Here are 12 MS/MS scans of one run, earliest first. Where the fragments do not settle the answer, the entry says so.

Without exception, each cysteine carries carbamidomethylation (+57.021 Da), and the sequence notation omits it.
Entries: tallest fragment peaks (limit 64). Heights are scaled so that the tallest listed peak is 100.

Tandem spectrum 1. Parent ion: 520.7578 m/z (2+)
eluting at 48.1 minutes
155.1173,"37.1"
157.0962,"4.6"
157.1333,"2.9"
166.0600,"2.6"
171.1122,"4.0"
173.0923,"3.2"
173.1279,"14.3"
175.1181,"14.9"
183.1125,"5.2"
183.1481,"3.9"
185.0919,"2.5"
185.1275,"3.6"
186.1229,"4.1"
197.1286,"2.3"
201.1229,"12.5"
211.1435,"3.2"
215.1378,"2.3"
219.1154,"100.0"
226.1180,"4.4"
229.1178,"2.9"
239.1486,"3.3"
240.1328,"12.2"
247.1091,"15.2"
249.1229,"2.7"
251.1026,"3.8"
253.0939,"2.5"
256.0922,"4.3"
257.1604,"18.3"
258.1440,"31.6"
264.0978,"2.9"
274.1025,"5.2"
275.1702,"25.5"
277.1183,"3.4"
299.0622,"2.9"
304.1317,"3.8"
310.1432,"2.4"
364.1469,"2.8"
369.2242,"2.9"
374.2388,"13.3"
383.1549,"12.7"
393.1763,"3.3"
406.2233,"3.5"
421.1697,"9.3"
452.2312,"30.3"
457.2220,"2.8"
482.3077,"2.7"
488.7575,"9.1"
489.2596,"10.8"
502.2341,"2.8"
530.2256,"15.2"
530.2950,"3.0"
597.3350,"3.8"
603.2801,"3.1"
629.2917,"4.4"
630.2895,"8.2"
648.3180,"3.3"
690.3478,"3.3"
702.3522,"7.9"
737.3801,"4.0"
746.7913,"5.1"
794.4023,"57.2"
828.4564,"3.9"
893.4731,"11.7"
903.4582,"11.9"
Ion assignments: y2 = 275.1702, y3 = 374.2388, y6 = 737.3801, y7 = 794.4023, y8 = 893.4731, b2 = 247.1091, b3 = 304.1317, y2-H2O = 257.1604, y2-NH3 = 258.1440, b2-CH4SO = 183.1125, b3-CH4SO = 240.1328, b6-CH4SO = 603.2801, a2 = 219.1154, p-CH4SO++ = 488.7575, int VG = 157.0962, int EF-CO = 249.1229, int GSE-H2O = 256.0922, int GSE = 274.1025, int EF = 277.1183, int SEF = 364.1469, int GSEF = 421.1697, p-CH4SO++ M+1 = 489.2596
First choice: M[Oxidation]VGSEFVQK
Confidence: 0.70
Lower-ranked matches: another sequence or form (confidence 0.30)

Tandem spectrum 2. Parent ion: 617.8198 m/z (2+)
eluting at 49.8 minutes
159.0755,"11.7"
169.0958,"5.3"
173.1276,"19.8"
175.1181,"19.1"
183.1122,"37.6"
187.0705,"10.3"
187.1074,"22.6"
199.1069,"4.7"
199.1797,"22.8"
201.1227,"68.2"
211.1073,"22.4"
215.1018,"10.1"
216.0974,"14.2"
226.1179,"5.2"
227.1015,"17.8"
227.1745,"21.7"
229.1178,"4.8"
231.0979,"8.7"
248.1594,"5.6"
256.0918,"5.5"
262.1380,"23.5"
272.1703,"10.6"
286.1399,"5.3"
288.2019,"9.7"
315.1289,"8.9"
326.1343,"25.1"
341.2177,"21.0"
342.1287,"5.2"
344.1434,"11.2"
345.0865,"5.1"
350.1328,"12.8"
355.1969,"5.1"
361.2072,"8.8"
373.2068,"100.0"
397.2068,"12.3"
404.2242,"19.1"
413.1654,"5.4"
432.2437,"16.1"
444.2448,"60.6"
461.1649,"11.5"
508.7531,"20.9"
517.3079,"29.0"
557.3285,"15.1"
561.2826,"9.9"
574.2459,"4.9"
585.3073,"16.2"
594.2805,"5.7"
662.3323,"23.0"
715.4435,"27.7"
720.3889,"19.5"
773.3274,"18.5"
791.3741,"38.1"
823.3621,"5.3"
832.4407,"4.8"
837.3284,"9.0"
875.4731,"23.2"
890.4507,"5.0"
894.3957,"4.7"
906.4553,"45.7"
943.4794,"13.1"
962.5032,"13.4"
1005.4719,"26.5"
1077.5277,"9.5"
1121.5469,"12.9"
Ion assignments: no assignments
First choice: unidentified

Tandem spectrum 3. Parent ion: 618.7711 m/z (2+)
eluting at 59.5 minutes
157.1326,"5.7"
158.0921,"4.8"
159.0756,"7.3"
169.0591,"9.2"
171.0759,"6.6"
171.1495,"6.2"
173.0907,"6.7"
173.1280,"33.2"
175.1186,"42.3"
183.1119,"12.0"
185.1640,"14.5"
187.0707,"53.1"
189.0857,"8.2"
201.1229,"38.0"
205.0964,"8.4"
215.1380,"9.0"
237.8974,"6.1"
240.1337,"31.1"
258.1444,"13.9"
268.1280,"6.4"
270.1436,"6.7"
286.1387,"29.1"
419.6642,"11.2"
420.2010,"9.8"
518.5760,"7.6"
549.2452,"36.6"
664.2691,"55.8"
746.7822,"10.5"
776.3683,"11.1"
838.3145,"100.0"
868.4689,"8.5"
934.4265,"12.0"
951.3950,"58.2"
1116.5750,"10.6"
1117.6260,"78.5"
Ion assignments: y1 = 175.1186, y3 = 420.2010, y4 = 549.2452, y6 = 838.3145, y6++ = 419.6642, y7 = 951.3950, b2 = 187.0707, b3 = 286.1387, y1-NH3 = 158.0921, b2-H2O = 169.0591, b3-H2O = 268.1280, a2 = 159.0756, a3 = 258.1444
First choice: EGVICEENMR
Confidence: 0.95

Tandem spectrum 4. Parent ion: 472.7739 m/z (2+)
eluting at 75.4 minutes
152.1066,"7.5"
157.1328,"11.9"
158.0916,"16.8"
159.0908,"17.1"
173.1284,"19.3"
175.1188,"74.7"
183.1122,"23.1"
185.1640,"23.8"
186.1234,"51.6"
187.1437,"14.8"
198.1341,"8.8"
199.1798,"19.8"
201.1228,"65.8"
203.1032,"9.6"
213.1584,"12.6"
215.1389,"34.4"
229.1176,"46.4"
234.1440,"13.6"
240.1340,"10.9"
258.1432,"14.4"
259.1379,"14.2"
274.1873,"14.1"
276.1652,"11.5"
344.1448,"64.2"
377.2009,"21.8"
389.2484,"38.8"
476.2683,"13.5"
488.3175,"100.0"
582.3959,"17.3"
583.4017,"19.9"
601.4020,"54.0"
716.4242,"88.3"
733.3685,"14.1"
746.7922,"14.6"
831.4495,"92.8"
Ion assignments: y1 = 175.1188, y2 = 276.1652, y3 = 389.2484, y4 = 488.3175, y5 = 601.4020, y6 = 716.4242, y7 = 831.4495, b2 = 229.1176, b3 = 344.1448, y1-NH3 = 158.0916, y2-NH3 = 259.1379, a2 = 201.1228, int IV-CO = 185.1640, int LT-CO = 187.1437, int IV = 213.1584, int LT = 215.1389
First choice: IDDIVLTR
Confidence: 0.99

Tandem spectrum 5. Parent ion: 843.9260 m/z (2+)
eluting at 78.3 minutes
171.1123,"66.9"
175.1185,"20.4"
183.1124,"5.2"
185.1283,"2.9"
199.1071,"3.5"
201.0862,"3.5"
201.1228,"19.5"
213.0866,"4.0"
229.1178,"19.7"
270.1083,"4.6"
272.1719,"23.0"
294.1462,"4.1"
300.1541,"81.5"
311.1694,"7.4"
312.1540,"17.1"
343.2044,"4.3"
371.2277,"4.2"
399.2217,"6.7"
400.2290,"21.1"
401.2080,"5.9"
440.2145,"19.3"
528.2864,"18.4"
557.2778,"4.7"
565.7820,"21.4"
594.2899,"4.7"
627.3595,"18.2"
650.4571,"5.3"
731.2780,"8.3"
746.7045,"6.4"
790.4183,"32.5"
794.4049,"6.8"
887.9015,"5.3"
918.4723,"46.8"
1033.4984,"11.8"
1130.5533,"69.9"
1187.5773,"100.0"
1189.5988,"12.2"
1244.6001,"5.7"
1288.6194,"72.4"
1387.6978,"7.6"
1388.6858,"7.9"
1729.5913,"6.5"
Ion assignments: y1 = 175.1185, y2 = 272.1719, y4 = 400.2290, y10 = 1130.5533, y10++ = 565.7820, y11 = 1187.5773, y11++ = 594.2899, y13 = 1387.6978, b2 = 201.0862, b3 = 300.1541, int LS-H2O = 183.1124, int LS = 201.1228, int EV = 229.1178
First choice: AEVLSGKESAWEAGPR
Confidence: 0.80
Lower-ranked matches: another sequence or form (confidence 0.20)

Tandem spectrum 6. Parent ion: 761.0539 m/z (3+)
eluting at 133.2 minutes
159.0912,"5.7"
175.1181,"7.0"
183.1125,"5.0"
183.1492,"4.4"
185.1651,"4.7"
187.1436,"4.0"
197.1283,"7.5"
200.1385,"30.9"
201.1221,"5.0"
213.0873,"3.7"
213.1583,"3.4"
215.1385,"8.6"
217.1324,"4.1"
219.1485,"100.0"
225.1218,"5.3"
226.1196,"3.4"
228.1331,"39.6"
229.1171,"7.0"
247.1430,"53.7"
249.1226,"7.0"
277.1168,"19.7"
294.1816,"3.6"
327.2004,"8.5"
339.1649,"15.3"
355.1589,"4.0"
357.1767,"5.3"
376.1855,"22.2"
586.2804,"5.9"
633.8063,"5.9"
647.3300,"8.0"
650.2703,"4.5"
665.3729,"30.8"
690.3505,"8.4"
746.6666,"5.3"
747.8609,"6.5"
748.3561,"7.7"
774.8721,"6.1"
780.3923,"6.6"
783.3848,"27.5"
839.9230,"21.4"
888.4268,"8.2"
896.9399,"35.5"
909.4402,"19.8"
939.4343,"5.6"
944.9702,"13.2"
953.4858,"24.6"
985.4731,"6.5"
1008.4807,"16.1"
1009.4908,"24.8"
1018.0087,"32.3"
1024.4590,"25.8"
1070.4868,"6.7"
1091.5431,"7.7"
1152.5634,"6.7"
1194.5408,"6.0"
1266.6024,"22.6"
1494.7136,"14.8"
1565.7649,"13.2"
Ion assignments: y5 = 665.3729, y6 = 780.3923, y7 = 909.4402, y8 = 1024.4590, y9 = 1152.5634, y10 = 1266.6024, y10++ = 633.8063, y11++ = 690.3505, y12 = 1494.7136, y12++ = 747.8609, y13 = 1565.7649, y13++ = 783.3848, y14++ = 839.9230, y15++ = 896.9399, y16++ = 953.4858, y17++ = 1018.0087, y18++ = 1091.5431, b2 = 247.1430, b3 = 376.1855, y13-NH3++ = 774.8721, y15-NH3++ = 888.4268, y16-NH3++ = 944.9702, y17-NH3++ = 1009.4908, b5-NH3 = 586.2804, a2 = 219.1485, int LN-CO = 200.1385, int DL-CO = 201.1221, int LN = 228.1331, int DL = 229.1171, int FE-CO = 249.1226, int FE = 277.1168, int ELN-H2O = 339.1649, int ELN = 357.1767, y12++ M+1 = 748.3561
First choice: VFELNLADLNKDEDQAYRK
Confidence: 0.99

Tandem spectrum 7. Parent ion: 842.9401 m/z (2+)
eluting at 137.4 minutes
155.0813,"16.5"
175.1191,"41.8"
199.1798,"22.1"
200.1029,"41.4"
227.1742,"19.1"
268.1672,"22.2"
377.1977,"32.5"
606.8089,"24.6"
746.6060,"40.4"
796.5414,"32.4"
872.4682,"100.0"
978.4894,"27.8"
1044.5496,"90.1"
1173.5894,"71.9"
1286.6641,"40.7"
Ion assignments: y1 = 175.1191, y3 = 377.1977, y8 = 872.4682, y10 = 1044.5496, y11 = 1173.5894, y12 = 1286.6641, b2 = 200.1029, int PG = 155.0813, int LL-CO = 199.1798, int LL = 227.1742, int PGL = 268.1672
First choice: QAAQLEATPGLLDAMR
Confidence: 0.90

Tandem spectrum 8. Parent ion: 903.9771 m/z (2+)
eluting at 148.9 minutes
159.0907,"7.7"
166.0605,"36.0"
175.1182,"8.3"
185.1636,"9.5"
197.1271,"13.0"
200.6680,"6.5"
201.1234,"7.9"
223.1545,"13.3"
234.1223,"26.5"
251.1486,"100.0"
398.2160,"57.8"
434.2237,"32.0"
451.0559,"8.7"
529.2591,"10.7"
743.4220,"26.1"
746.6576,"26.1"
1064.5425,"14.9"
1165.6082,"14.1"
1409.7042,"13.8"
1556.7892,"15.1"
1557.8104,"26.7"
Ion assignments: y4 = 434.2237, y7 = 743.4220, y11 = 1165.6082, y14 = 1556.7892, b2 = 251.1486, b3 = 398.2160, b4 = 529.2591, a2 = 223.1545, int PV = 197.1271, int IS = 201.1234
First choice: IHFMLTSYAPVISAEK
Confidence: 0.90

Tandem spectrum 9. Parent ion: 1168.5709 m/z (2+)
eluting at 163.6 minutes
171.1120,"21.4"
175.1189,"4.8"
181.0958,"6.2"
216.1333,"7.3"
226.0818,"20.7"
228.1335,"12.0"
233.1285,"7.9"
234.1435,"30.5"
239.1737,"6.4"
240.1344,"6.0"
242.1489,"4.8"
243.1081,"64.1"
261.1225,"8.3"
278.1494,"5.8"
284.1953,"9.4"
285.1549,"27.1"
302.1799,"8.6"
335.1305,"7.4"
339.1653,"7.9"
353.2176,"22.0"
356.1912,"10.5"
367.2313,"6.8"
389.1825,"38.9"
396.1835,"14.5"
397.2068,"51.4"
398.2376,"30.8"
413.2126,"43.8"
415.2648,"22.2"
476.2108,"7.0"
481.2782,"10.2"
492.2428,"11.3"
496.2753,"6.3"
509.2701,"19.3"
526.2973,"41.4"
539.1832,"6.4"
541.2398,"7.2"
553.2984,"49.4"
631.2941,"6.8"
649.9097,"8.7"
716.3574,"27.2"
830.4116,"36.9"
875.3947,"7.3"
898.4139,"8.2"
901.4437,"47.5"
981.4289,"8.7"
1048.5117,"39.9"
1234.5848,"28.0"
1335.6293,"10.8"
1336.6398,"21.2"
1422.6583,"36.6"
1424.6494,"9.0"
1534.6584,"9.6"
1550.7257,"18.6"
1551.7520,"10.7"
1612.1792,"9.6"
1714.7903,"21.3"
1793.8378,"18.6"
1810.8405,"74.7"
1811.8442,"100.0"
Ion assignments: y2 = 234.1435, y3 = 397.2068, y4 = 496.2753, y5 = 553.2984, y6 = 716.3574, y7 = 830.4116, y8 = 901.4437, y9 = 1048.5117, y10 = 1234.5848, y11 = 1335.6293, y12 = 1422.6583, y13 = 1550.7257, y15 = 1810.8405, b2 = 171.1120, b3 = 284.1953, b4 = 398.2376, b5 = 526.2973, y2-H2O = 216.1333, b5-NH3 = 509.2701, int IN = 228.1335, int PY-CO = 233.1285, int NQ = 243.1081, int PY = 261.1225, int GIN = 285.1549, int INQ = 356.1912, int QPY = 389.1825, int GINQ = 413.2126, int PYQS = 476.2108, y15 M+1 = 1811.8442
First choice: IGINQPYQSTWFANYGVYSK
Confidence: 0.99

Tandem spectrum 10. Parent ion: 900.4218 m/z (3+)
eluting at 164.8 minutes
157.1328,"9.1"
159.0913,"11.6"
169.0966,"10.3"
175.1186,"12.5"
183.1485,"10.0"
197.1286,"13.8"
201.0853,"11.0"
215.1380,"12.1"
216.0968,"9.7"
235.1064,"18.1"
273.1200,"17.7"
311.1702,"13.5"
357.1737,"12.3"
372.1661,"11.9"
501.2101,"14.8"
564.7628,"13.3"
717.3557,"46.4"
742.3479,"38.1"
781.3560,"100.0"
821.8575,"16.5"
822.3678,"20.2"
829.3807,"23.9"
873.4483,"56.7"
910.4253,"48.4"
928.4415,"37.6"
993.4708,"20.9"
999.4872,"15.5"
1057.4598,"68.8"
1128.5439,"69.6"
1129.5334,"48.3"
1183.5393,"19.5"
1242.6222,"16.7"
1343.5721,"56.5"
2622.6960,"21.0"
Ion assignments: b2 = 235.1064, b3 = 372.1661, b4 = 501.2101, b6 = 742.3479, b7 = 829.3807, b8 = 928.4415, b9 = 999.4872, b10 = 1128.5439, b10++ = 564.7628, b8-H2O = 910.4253
First choice: AYHEQLSVAEITNAVFEPASM[Oxidation]M[Oxidation]TK
Confidence: 0.75
Lower-ranked matches: another sequence or form (confidence 0.25)

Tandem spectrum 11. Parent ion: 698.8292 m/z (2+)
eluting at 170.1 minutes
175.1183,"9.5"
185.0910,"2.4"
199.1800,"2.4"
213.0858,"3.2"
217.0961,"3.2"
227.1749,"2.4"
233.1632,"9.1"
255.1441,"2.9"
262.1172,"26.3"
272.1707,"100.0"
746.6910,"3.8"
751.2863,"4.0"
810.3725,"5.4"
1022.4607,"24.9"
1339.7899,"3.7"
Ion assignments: y1 = 175.1183, y2 = 272.1707, y6 = 810.3725, y8 = 1022.4607, b3 = 262.1172, y2-NH3 = 255.1441, int PD-CO = 185.0910, int PD = 213.0858, int PDFEFD = 751.2863
First choice: GGFIPDFEFDPR
Confidence: 0.90

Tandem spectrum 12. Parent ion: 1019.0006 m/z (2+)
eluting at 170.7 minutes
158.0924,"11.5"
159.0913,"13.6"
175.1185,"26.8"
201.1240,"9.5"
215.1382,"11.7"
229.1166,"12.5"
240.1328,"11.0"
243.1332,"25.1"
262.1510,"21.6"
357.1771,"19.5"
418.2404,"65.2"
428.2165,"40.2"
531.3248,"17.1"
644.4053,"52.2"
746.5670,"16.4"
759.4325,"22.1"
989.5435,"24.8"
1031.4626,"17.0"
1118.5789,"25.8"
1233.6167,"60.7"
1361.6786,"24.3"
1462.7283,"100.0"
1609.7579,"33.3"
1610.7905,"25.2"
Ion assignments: no assignments
First choice: no confident match

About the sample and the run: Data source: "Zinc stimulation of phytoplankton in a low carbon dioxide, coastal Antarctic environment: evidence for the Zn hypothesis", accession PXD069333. Recorded for this sample: organism: marine phytoplankton community (marine metagenome); material: seawater particulate biomass on GFF filter; setting: coastal Antarctic surface ocean, shipboard incubation. The digestion used trypsin. The instrument used was Orbitrap Fusion.